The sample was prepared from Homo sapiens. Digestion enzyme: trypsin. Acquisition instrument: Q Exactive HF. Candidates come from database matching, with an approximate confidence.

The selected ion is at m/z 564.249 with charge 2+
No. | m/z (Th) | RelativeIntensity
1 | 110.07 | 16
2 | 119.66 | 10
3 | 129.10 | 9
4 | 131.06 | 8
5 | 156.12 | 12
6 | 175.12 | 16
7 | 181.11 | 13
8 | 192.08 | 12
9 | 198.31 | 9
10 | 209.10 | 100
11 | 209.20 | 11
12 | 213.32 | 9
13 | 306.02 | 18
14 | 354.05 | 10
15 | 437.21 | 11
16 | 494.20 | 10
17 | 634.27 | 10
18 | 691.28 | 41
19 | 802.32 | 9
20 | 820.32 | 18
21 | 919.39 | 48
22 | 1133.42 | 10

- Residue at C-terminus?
  R, that is, arginine.

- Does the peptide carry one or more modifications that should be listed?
  Yes, as follows: carbamidomethylation on C8.

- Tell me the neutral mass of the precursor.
  The expression (m/z − 1.00728) × 2 evaluates to 1126.483 Da.

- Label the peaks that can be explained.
  110.07 is imm. H, 175.12 is y1, 181.11 is a2, 209.10 is b2, 437.21 is b4, 634.27 is y5, 691.28 is y6, 802.32 is y7-H2O, 820.32 is y7, 919.39 is y8

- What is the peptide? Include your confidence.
  AHVEGPSC[+57.0215]DR - confident, 99%